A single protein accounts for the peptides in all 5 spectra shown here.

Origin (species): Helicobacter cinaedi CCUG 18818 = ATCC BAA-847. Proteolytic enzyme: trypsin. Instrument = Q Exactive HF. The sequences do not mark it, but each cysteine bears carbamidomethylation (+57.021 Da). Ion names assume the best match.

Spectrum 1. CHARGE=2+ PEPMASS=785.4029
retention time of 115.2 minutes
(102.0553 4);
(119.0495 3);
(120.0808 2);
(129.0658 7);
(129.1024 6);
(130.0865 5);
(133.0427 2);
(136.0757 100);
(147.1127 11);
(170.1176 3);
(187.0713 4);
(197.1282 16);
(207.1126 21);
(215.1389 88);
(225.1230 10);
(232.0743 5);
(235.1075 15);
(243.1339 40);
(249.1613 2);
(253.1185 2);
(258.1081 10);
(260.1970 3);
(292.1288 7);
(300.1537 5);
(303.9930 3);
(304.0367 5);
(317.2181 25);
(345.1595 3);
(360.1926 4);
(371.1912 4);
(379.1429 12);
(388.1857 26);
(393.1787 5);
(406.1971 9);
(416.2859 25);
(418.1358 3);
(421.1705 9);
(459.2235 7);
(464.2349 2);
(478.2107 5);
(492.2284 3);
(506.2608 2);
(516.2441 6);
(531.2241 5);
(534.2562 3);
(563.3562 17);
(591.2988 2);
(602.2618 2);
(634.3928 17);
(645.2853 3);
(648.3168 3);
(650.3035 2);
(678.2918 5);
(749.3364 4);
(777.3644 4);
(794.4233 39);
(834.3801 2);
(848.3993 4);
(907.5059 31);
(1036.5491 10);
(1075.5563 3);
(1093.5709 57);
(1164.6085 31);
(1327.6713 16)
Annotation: 102.0553 (a1) | 120.0808 (Imm-F) | 129.0658 (int AG) | 129.1024 (y1-18) | 130.0865 (y1-17) | 133.0427 (Imm-C(cam)) | 136.0757 (Imm-Y) | 147.1127 (y1) | 187.0713 (int GE) | 207.1126 (int YA-28) | 215.1389 (a2) | 225.1230 (b2-18) | 232.0743 (int CA) | 235.1075 (int YA) | 243.1339 (b2) | 258.1081 (int AGE) | 260.1970 (y2) | 292.1288 (int YAG) | 300.1537 (int GEI) | 317.2181 (y3) | 345.1595 (int ICA) | 371.1912 (int AGEI) | 379.1429 (int CAF) | 388.1857 (b3-18) | 406.1971 (b3) | 416.2859 (y4) | 421.1705 (int YAGE) | 459.2235 (b4-18) | 478.2107 (int CAFV) | 492.2284 (int ICAF) | 506.2608 (a5) | 516.2441 (b5-18) | 534.2562 (b5) | 563.3562 (y5) | 634.3928 (y6) | 645.2853 (b6-18) | 794.4233 (y7) | 907.5059 (y8) | 1036.5491 (y9) | 1075.5563 (y10-18) | 1093.5709 (y10) | 1164.6085 (y11) | 1327.6713 (y12)
Leading candidate: EIYAGEICAFVGLK
How sure: almost certain, 99%
Other contenders: nothing close

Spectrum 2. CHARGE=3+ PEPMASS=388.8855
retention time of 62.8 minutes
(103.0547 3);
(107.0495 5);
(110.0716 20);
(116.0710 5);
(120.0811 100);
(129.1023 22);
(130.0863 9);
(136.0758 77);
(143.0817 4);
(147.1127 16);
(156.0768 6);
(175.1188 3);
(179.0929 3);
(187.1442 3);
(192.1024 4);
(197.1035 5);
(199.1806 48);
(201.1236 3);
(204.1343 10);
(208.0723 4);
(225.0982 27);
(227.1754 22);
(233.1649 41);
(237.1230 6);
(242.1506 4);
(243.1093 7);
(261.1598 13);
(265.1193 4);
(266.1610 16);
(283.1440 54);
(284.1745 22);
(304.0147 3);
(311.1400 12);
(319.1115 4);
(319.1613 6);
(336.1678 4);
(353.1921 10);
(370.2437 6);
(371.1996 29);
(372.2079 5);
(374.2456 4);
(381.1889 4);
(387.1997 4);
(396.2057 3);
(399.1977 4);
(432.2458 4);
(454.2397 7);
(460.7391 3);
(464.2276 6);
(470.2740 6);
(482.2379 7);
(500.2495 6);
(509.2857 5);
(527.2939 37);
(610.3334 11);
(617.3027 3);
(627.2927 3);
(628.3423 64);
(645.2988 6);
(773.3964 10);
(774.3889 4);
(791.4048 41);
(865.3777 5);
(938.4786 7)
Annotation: 110.0716 (Imm-H) | 120.0811 (Imm-F) | 129.1023 (y1-18) | 130.0863 (y1-17) | 136.0758 (Imm-Y) | 147.1127 (y1) | 197.1035 (int SH-28) | 199.1806 (a2) | 225.0982 (int SH) | 227.1754 (b2) | 233.1649 (int LF-28) | 237.1230 (int YT-28) | 261.1598 (int LF) | 265.1193 (int YT) | 266.1610 (y2-18) | 283.1440 (int FY-28) | 284.1745 (y2) | 311.1400 (int FY) | 353.1921 (y3-18) | 371.1996 (y3) | 374.2456 (b3) | 381.1889 (int GVSH) | 387.1997 (y7-18^2) | 396.2057 (y7^2) | 460.7391 (y8-18^2) | 470.2740 (y4) | 509.2857 (y5-18) | 527.2939 (y5) | 610.3334 (y6-18) | 628.3423 (y6) | 773.3964 (y7-18) | 791.4048 (y7) | 938.4786 (y8)
Leading candidate: ILFYTGVSHK
How sure: almost certain, 99%
Other contenders: nothing close

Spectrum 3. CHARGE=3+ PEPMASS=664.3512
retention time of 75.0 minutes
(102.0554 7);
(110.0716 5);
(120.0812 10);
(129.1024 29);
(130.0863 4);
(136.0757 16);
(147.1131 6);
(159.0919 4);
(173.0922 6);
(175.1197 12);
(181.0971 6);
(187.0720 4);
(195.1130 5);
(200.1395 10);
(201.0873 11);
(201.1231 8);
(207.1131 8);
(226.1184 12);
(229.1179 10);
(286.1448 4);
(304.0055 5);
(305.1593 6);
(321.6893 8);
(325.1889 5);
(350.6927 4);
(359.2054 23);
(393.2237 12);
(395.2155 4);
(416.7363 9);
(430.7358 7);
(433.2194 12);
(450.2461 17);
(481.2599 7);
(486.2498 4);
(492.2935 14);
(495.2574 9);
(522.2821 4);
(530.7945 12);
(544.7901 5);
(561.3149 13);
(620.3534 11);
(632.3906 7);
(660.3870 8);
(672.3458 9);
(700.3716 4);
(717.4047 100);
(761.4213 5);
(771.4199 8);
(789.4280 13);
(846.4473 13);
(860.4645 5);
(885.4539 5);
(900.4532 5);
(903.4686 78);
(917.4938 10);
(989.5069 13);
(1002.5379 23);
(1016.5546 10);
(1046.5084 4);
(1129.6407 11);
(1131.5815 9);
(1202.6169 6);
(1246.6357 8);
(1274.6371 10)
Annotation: 102.0554 (Imm-E) | 120.0812 (Imm-F) | 173.0922 (int EA-28) | 175.1197 (y1) | 187.0720 (int GE) | 201.0873 (int EA) | 201.1231 (int VE-28) | 226.1184 (int PQ) | 229.1179 (int VE) | 305.1593 (y2-17) | 321.6893 (b5-18^2) | 325.1889 (int PQV) | 350.6927 (y6-17^2) | 359.2054 (y6^2) | 393.2237 (y3) | 395.2155 (b6^2) | 430.7358 (b7^2) | 433.2194 (b3) | 486.2498 (b8-18^2) | 492.2935 (y4) | 495.2574 (b8^2) | 544.7901 (b9^2) | 561.3149 (b4) | 620.3534 (y5) | 632.3906 (a5) | 660.3870 (b5) | 700.3716 (y6-17) | 717.4047 (y6) | 771.4199 (b6-18) | 789.4280 (b6) | 846.4473 (y7) | 860.4645 (b7) | 885.4539 (y8-18) | 900.4532 (b16-17^2) | 903.4686 (y8) | 989.5069 (b8) | 1002.5379 (y9) | 1131.5815 (y10) | 1202.6169 (y11) | 1246.6357 (a11) | 1274.6371 (b11)
Leading candidate: REFKVEAEVGEPQVAFR
How sure: almost certain, 99%
Other contenders: nothing close

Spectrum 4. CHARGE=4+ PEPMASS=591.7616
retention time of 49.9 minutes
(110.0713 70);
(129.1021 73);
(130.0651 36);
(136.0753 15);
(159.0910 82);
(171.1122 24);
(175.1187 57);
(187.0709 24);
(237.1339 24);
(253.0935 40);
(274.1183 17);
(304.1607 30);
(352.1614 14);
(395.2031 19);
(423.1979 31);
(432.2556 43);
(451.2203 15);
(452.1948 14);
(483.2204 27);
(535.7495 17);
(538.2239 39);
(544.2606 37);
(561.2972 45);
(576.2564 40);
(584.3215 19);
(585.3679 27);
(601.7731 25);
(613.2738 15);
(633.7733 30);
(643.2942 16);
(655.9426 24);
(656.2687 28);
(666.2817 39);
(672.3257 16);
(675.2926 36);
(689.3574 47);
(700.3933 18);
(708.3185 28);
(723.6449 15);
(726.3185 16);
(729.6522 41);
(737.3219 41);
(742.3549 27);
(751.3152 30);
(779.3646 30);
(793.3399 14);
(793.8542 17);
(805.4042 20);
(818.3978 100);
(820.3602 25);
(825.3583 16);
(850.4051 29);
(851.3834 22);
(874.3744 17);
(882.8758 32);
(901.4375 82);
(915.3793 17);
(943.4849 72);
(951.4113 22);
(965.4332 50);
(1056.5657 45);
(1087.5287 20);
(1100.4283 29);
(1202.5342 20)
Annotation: 110.0713 (Imm-H) | 159.0910 (Imm-W) | 171.1122 (b2) | 175.1187 (y1) | 304.1607 (y2) | 352.1614 (int VHD) | 423.1979 (int GEVH) | 432.2556 (y3) | 451.2203 (y7-64^2) | 483.2204 (y7^2) | 544.2606 (y8-64^2) | 561.2972 (y4) | 576.2564 (y8^2) | 601.7731 (y9-64^2) | 633.7733 (y9^2) | 655.9426 (y16^3) | 672.3257 (y5-17) | 689.3574 (y5) | 779.3646 (b8) | 793.3399 (y12^2) | 818.3978 (y6) | 850.4051 (b9) | 901.4375 (y7-64) | 965.4332 (y7) | 1202.5342 (y9-64)
Leading candidate: IGEVHDGAATM(+15.99)DWM(+15.99)EQEKER
How sure: almost certain, 99%
Other contenders: nothing close

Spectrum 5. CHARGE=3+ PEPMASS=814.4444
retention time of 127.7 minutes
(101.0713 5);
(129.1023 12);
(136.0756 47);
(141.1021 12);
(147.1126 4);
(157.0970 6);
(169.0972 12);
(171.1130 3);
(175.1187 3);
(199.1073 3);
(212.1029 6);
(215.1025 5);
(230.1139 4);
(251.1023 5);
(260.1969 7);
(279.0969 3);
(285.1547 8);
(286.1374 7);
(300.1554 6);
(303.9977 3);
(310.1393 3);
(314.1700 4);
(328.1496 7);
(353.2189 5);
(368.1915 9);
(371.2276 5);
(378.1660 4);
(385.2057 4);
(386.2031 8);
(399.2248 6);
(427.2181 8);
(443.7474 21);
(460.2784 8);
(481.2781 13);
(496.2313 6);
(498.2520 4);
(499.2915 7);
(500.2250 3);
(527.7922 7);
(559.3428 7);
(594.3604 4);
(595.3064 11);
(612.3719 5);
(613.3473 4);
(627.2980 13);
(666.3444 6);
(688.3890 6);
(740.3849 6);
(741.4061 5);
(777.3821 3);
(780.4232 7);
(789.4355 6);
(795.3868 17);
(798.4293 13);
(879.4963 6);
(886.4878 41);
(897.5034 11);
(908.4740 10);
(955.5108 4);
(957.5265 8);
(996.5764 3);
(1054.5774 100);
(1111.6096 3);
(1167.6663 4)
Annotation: 101.0713 (Imm-Q) | 129.1023 (a2) | 136.0756 (Imm-Y) | 141.1021 (int PA-28) | 147.1126 (y1) | 157.0970 (b2) | 169.0972 (int PA) | 171.1130 (int AV) | 199.1073 (int PT) | 212.1029 (int QT-18) | 215.1025 (int VD) | 230.1139 (int QT) | 251.1023 (int DY-28) | 260.1969 (y2) | 279.0969 (int DY) | 285.1547 (b3) | 286.1374 (int DAV) | 300.1554 (int LDA) | 310.1393 (int PTE-18) | 314.1700 (int VVD) | 328.1496 (int PTE) | 368.1915 (b4-18) | 371.2276 (y3-18) | 378.1660 (int VDY) | 385.2057 (int DAVV) | 386.2031 (b4) | 399.2248 (int LDAV) | 427.2181 (int PTEV) | 443.7474 (y8^2) | 460.2784 (y4) | 481.2781 (b5-18) | 498.2520 (int PTEVA) | 499.2915 (b5) | 527.7922 (y10^2) | 559.3428 (y5) | 594.3604 (b6-18) | 595.3064 (int PAPTEV) | 612.3719 (b6) | 627.2980 (int PTEVAE) | 688.3890 (y6) | 780.4232 (b8-18) | 789.4355 (y7) | 798.4293 (b8) | 879.4963 (b9-18) | 886.4878 (y8) | 897.5034 (b9) | 957.5265 (y9) | 996.5764 (b10) | 1054.5774 (y10) | 1167.6663 (y11)
Leading candidate: GVQTLLDAVVDYLPAPTEVAEIK
How sure: almost certain, 99%
Other contenders: nothing close

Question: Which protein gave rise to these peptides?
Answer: Elongation factor G (fusA, A0AAI8MNR2).

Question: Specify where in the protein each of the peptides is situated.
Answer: ILFYTGVSHK (30-39), IGEVHDGAATMDWMEQEKER (40-59), GVQTLLDAVVDYLPAPTEVAEIK (267-289), EIYAGEICAFVGLK (368-381), REFKVEAEVGEPQVAFR (467-483).

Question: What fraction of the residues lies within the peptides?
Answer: Coverage 12% (84/692 residues).